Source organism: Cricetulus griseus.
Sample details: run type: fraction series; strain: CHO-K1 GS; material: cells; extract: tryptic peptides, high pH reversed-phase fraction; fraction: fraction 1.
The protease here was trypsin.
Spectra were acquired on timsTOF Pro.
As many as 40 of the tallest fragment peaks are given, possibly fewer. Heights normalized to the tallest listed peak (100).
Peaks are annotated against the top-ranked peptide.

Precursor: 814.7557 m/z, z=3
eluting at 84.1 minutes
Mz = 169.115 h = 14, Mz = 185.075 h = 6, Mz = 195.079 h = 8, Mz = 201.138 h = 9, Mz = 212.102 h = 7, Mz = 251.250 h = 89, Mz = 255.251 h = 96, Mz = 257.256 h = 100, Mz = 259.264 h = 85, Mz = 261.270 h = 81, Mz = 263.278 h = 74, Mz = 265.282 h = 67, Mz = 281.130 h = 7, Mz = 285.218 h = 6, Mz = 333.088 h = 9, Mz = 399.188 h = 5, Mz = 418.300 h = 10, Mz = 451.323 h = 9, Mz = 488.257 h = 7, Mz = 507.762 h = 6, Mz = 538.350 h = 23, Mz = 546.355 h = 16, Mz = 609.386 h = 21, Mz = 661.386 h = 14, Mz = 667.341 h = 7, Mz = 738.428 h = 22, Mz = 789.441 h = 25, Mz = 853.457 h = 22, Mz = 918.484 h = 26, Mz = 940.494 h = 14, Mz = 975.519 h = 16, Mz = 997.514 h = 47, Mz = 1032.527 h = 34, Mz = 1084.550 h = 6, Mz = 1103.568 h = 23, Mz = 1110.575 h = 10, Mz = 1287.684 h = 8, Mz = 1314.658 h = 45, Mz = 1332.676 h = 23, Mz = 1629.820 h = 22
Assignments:
b1	418.30
y1	451.32
y2	538.35
b2	546.36
y3	609.39
b3	661.39
y4	738.43
b4	789.44
y5	853.46
b5	918.48
y6	940.49
b6	975.52
y7	997.51
b7	1032.53
b8	1103.57
y8	1110.58
b10-18	1314.66
b10	1332.68
Interpretation: [TMTpro]-LQDQEGGAQTLGSDEASK[TMTpro] (high)
Modifications: a TMTpro tag on the N-terminus and a TMTpro tag on K18
Theoretical neutral mass: 2441.2531 Da
Mass error: -3.2 ppm
Share of listed intensity explained: 36%
Bond coverage: 16 of 17
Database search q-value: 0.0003
Observed mass: 2441.245 Da
Order taken from the database: Q9-T10